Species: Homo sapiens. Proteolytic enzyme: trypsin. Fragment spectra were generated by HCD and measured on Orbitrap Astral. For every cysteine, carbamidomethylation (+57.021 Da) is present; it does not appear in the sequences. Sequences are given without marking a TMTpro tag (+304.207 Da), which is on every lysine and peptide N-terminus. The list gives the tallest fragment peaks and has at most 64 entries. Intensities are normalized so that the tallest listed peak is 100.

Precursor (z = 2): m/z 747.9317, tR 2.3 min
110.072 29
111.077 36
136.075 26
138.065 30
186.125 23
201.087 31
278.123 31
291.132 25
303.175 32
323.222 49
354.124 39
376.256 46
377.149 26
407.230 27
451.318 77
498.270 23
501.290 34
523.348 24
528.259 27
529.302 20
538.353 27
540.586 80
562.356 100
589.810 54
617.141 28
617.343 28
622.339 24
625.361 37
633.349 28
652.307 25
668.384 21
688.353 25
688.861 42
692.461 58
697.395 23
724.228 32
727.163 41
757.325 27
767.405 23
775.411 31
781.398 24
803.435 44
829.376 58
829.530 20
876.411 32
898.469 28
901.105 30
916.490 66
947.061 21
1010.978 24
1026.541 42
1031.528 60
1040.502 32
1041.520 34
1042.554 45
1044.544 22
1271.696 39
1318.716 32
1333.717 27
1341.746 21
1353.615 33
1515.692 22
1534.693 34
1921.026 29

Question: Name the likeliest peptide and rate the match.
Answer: EMTHLQK
Confidence: 95%
Also possible: -

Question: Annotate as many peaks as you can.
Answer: 110.072 H immonium, 451.318 y1, 562.356 y2-NH3, 692.461 y3, 829.530 y4, 898.469 b5-H2O, 916.490 b5, 1026.541 b6-H2O, 1044.544 b6

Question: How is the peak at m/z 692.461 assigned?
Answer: Ion y3 is the peak at m/z 692.461: the last 3 residues (LQK), charge 1+.